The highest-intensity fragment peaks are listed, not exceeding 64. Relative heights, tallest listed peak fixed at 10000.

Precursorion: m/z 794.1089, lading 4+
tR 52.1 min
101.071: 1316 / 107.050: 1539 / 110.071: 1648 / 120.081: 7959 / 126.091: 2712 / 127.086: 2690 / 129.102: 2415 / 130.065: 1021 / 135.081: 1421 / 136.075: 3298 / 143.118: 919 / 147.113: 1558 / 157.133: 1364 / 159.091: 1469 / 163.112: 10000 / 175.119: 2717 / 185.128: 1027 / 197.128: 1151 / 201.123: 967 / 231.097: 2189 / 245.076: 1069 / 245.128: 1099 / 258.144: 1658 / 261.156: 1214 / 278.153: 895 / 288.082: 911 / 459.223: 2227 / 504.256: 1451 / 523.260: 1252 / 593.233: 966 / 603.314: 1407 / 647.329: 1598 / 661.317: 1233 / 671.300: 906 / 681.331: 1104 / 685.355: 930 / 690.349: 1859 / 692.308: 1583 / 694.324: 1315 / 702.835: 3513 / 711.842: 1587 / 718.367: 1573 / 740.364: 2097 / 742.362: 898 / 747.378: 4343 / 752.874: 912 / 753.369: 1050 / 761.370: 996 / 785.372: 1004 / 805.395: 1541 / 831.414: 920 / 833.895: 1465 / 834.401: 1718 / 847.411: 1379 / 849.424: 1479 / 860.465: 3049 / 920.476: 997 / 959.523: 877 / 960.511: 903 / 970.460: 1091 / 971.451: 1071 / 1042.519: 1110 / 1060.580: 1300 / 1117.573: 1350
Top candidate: GDDESYYAIFANSGAEAVEAAMK(carb)HAELDR
Certainty: less likely, 30%
Fragment matches:
mz,ion
110.071,H immonium
120.081,F immonium
136.075,Y immonium
175.119,y1
288.082,b3
603.314,y5
740.364,y6
742.362,y13²⁺
833.895,y15-NH3²⁺
834.401,y15-NH3²⁺+i
971.451,y18²⁺
1042.519,y8

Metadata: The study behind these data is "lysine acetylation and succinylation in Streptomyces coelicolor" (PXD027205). Sample: Streptomyces coelicolor. The sample: strain: M145; material: mycelium cells; medium: TSB with 50 mM glucose; time: log phase, 2 days. Digest: trypsin. MS/MS on Q Exactive HF-X, fragmentation by HCD.